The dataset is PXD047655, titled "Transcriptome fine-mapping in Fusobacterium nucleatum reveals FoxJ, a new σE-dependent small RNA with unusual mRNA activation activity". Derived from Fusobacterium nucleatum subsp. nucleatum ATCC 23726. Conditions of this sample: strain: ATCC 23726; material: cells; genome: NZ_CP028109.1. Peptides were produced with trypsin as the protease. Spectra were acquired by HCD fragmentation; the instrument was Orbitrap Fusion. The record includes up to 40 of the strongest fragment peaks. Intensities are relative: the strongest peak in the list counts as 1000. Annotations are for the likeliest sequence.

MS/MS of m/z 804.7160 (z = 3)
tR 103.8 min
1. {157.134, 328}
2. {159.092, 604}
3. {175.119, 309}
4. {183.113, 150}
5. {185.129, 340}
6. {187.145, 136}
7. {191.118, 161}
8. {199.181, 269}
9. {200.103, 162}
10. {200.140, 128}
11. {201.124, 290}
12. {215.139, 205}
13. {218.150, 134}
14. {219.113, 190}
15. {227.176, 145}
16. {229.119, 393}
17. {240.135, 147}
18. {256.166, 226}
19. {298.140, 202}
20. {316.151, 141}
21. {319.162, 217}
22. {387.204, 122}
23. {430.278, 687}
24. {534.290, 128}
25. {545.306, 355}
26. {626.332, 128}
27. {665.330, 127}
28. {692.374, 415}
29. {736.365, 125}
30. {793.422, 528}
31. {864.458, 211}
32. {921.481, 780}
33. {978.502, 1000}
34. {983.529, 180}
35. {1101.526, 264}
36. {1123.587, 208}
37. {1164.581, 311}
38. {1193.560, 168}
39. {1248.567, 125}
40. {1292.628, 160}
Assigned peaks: 157.134 = AL-CO internal, 159.092 = imm(W), 175.119 = y_1, 185.129 = AL internal, 201.124 = a_2, 229.119 = b_2, 256.166 = AAL internal, 298.140 = b_3-H2O, 316.151 = b_3, 430.278 = y_4, 545.306 = y_5, 692.374 = y_6, 793.422 = y_7, 864.458 = y_8, 921.481 = y_9, 978.502 = y_10, 1101.526 = b_10, 1164.581 = y_11, 1248.567 = b_11
Ranking: {"LDSVGYHSLEM[Oxidation]WGGATFDAALR": "99%"}
Calculated monoisotopic mass: 2411.1216 Da
Precursor mass error: +1.9 ppm
Intensity explained: 69%
Backbone bonds with an ion: 12 of 21
Protein match: HMGL-like protein (oadA, D5RB19)
Residues: 35-56
Species: Fusobacterium nucleatum